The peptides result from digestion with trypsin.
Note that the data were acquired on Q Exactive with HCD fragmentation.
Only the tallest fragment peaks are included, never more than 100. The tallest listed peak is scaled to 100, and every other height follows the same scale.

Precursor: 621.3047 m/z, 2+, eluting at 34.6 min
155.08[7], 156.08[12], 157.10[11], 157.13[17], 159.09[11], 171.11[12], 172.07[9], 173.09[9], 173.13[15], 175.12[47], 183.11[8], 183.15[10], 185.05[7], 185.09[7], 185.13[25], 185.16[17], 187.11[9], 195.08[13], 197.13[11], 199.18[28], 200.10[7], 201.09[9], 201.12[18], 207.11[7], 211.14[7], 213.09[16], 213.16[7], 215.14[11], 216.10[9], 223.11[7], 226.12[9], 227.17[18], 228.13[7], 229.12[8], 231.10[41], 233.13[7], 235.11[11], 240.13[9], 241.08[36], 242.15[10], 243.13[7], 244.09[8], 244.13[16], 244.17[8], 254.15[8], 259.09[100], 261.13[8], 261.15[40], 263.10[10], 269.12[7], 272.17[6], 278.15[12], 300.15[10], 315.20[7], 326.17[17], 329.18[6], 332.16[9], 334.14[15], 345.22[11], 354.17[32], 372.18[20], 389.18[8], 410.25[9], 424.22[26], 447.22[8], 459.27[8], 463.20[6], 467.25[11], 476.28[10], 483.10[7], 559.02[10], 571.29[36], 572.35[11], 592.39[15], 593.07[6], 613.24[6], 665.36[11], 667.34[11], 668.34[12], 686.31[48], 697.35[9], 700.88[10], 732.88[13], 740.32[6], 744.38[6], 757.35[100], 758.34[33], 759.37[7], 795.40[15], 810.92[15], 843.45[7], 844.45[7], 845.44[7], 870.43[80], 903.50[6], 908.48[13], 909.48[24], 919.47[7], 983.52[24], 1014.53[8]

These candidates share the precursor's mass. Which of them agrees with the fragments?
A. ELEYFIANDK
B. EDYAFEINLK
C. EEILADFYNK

C, peptide EEILADFYNK.

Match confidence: 0.99
Peak identities: {"261.15": "y2", "424.22": "y3", "571.29": "y4", "686.31": "y5", "757.35": "y6", "870.43": "y7", "983.52": "y8", "259.09": "b2", "372.18": "b3", "244.13": "y2-NH3", "740.32": "y6-NH3", "241.08": "b2-H2O", "354.17": "b3-H2O", "467.25": "b4-H2O", "231.10": "a2", "300.15": "internal LAD", "334.14": "internal ADF", "447.22": "internal LADF"}